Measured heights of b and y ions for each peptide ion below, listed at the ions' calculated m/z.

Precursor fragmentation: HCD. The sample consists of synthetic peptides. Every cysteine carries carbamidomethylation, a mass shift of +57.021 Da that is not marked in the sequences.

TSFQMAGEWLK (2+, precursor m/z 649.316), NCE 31
147.113 46 y1
189.087 48 b2
260.197 17 y2
336.155 7 b3
352.192 1 y6^2
446.276 32 y3
464.214 17 b4
481.742 2 y8^2
555.276 3 y9^2
632.340 45 y5
703.377 77 y6
723.313 2 b7
834.418 100 y7
962.476 32 y8
1109.545 19 y9
1151.519 1 b10
1196.577 5 y10

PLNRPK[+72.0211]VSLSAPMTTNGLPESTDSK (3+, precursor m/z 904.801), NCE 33
147.113 18 y1
211.144 9 b2
234.145 19 y2
389.732 12 b6^2
439.266 15 b7^2
482.782 24 b8^2
537.251 19 y5
763.347 100 y7
833.453 11 b15^2
933.452 22 y9
1088.575 30 b20^2
1148.543 14 y11
1235.711 62 b11
1477.684 22 y14

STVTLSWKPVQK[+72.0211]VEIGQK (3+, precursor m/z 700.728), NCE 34
147.113 20 y1
189.087 25 b2
275.171 4 y2
288.155 8 b3
332.193 21 y3
389.203 12 b4
445.277 17 y4
574.320 17 y5
589.319 2 b6
599.346 11 y10^2
663.393 21 y11^2
673.388 16 y6
756.433 5 y12^2
799.949 13 y13^2
856.491 10 y14^2
907.015 14 y15^2
956.549 2 y16^2
1001.563 9 y8
1100.631 6 y9
1197.684 100 y10
1325.779 6 y11

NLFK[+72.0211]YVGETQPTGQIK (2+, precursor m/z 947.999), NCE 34
147.113 7 y1
228.134 41 b2
260.197 10 y2
375.203 46 b3
388.255 3 y3
445.277 16 y4
512.261 6 b8^2
546.325 5 y5
575.319 16 b4
643.377 100 y6
738.382 4 b5
872.484 15 y8
1001.526 7 y9
1058.548 58 y10
1157.616 29 y11
1320.679 31 y12
1520.796 8 y13